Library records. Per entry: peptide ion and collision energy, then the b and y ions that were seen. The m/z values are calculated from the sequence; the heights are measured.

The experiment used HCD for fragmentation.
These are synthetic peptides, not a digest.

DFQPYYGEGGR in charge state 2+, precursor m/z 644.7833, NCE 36
(175.119,40) [y1]
(263.103,140) [b2]
(289.162,130) [y3]
(391.161,40) [b3]
(401.180,10) [y7^2]
(418.204,20) [y4]
(449.706,20) [y8^2]
(475.226,180) [y5]
(638.289,190) [y6]
(801.353,150) [y7]
(898.405,999) [y8]
(1026.464,30) [y9]

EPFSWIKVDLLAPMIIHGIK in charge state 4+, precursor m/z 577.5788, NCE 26
(147.113,30) [y1]
(303.518,30) [y8^3]
(317.218,50) [y3]
(454.277,60) [y4]
(454.773,999) [y8^2]
(490.292,320) [y9^2]
(516.650,140) [y14^3]
(546.834,130) [y10^2]
(554.344,180) [y15^3]
(567.361,90) [y5]
(603.376,70) [y11^2]
(616.371,120) [y16^3]
(645.381,150) [y17^3]
(660.889,80) [y12^2]
(680.445,130) [y6]
(694.404,100) [y18^3]
(710.423,60) [y13^2]
(774.471,30) [y14^2]
(811.486,90) [y7]
(908.539,340) [y8]
(979.576,70) [y9]

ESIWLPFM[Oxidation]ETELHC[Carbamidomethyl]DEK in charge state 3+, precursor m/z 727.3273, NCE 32
(147.113,80) [y1]
(217.082,180) [b2]
(276.155,220) [y2]
(330.166,130) [b3]
(391.182,70) [y3]
(401.182,10) [y6^2]
(516.245,110) [b4]
(551.213,210) [y4]
(580.748,20) [y9^2]
(629.329,50) [b5]
(654.266,140) [y10^2]
(688.272,250) [y5]
(776.326,999) [y12^2]
(801.356,200) [y6]
(832.868,230) [y13^2]
(925.908,20) [y14^2]
(930.399,80) [y7]
(1031.446,130) [y8]
(1160.489,110) [y9]
(1307.524,90) [y10]
(1454.593,40) [y11]
(1551.645,60) [y12]

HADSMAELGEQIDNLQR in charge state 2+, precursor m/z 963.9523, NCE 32
(175.119,410) [y1]
(209.103,999) [b2]
(324.130,280) [b3]
(411.162,280) [b4]
(530.305,599) [y4]
(542.203,210) [b5]
(613.240,310) [b6]
(645.331,250) [y5]
(742.282,470) [b7]
(758.416,160) [y6]
(855.367,290) [b8]
(886.474,210) [y7]
(1015.517,140) [y8]
(1072.538,859) [y9]
(1169.489,140) [b11]
(1185.622,549) [y10]
(1282.573,120) [b12]
(1314.665,430) [y11]
(1385.702,420) [y12]
(1516.742,180) [y13]
(1603.774,400) [y14]
(1718.801,509) [y15]
(1789.839,280) [y16]